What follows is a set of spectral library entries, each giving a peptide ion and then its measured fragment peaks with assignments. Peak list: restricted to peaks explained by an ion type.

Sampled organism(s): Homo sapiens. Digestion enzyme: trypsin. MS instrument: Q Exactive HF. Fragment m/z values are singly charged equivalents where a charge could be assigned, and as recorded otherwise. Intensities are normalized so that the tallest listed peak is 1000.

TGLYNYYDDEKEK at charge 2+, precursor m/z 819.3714
Masse 1203.502 Int. 1000 y(9),
Masse 1089.473 Int. 956 y(8),
Masse 926.416 Int. 860 y(7),
Masse 272.159 Int. 778 b(3),
Masse 159.076 Int. 651 b(2),
Masse 763.342 Int. 445 y(6),
Masse 533.295 Int. 374 y(4),
Masse 278.115 Int. 371 int YN,
Masse 404.250 Int. 369 y(3),
Masse 147.113 Int. 343 y(1),
Masse 648.319 Int. 339 y(5),
Masse 258.143 Int. 324 y(2)-H2O,
Masse 532.243 Int. 323 b(5)-NH3,
Masse 1366.569 Int. 308 y(10),
Masse 1186.476 Int. 296 y(9)-NH3,
Masse 250.119 Int. 249 int YN-CO,
Masse 602.265 Int. 191 y(9)++,
Masse 515.279 Int. 186 y(4)-H2O
Conf.: 99%

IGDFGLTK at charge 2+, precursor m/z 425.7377
Masse 737.383 Int. 1000 y(7),
Masse 565.335 Int. 573 y(5),
Masse 248.161 Int. 384 y(2),
Masse 147.113 Int. 373 y(1),
Masse 377.147 Int. 183 int GDFG,
Masse 171.113 Int. 173 b(2),
Masse 361.249 Int. 135 y(3),
Masse 320.124 Int. 133 int GDF,
Masse 201.124 Int. 129 y(4)-NH3++,
Masse 418.267 Int. 112 y(4)
Conf.: 99%

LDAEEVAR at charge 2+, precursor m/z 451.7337
Masse 674.347 Int. 1000 y(6),
Masse 789.374 Int. 881 y(7),
Masse 229.117 Int. 437 b(2),
Masse 201.123 Int. 422 a(2),
Masse 175.119 Int. 410 y(1),
Masse 474.267 Int. 377 y(4),
Masse 603.310 Int. 349 y(5),
Masse 171.113 Int. 285 int VA,
Masse 345.223 Int. 176 y(3),
Masse 201.087 Int. 90 int AE,
Masse 330.129 Int. 77 int AEE,
Masse 173.092 Int. 76 int AE-CO,
Masse 158.092 Int. 73 y(1)-NH3,
Masse 246.156 Int. 69 y(2)
Conf.: 99%